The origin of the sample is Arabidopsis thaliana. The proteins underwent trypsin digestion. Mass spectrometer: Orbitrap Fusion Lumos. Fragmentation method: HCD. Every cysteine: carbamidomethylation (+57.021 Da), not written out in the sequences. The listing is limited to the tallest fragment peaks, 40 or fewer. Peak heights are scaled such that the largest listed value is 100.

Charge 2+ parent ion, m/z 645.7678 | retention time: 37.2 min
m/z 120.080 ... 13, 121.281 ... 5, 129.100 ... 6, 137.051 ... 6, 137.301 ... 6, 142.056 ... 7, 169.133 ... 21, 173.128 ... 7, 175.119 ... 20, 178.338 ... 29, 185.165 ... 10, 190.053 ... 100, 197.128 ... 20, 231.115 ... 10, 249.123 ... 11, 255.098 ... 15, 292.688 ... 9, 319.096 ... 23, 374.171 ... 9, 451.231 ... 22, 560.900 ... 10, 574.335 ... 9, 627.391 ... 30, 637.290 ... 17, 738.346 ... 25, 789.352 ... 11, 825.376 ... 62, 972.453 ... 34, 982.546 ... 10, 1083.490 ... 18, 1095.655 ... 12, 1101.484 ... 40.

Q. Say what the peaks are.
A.
  175.12 y1
  451.23 y3
  637.29 y5
  738.35 y6
  825.38 y7
  972.45 y8
  1101.48 y9
  190.05 b1
  319.10 b2
  255.10 b2-CH4SO
  120.08 F immonium

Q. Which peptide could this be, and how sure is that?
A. (ac)-M(ox)EFSTADFER
Estimated confidence: confident

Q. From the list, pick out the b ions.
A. b1 and b2.

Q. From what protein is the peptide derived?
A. Mitochondrial import receptor subunit TOM20-2 (TOM20-2, P82873), residues 1 to 10 (not unique: other genes encoding it, 2).

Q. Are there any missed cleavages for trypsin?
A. No.

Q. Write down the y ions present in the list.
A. y1, y3, y5, y6, y7, y8 and y9.